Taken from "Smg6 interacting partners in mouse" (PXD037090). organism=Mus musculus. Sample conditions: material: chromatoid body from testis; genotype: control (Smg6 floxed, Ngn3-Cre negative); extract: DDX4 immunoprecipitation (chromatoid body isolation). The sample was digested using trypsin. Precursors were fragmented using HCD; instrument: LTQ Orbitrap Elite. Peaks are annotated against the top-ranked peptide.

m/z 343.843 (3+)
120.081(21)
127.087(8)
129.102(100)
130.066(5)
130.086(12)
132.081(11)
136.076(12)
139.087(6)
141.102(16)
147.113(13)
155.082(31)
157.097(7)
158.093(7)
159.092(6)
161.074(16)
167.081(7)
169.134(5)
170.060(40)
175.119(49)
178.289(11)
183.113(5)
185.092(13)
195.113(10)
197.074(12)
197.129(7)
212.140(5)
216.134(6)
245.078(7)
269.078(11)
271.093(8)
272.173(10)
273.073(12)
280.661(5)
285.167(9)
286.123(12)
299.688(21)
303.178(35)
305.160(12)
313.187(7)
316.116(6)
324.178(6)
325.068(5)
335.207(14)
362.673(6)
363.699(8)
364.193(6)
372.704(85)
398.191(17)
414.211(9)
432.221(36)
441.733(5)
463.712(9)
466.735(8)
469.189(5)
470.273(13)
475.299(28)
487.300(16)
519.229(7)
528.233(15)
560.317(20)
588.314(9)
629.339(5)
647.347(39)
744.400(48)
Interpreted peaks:
* 127.087 = a2
* 155.082 = b2
* 157.097 = internal-PS-CO
* 158.093 = y1-NH3
* 167.081 = internal-PS-H2O
* 175.119 = y1
* 185.092 = internal-PS
* 216.134 = internal-SK
* 280.661 = y4++
* 285.167 = y2-H2O
* 286.123 = b3
* 303.178 = y2
* 313.187 = internal-PSK
* 324.178 = y5++
* 363.699 = y6-H2O++
* 364.193 = y6-NH3++
* 372.704 = y6++
* 414.211 = y3-H2O
* 432.221 = y3
* 466.735 = y8++
* 560.317 = y4
* 629.339 = y5-H2O
* 647.347 = y5
* 744.400 = y6
Sequence: PGMPSKEQR, probability 0.99
Modifications: none
Elemental formula: C42H72N14O14S
Calculated mass: 1028.5073 Da
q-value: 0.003
Source protein: ATP-dependent RNA helicase DDX4 (Ddx4, Q61496)
Taxon: Mus musculus
Precursor neutral mass: 1028.507 Da
Peptide ends: one end was not made by the enzyme
Residues whose order the peaks leave open: none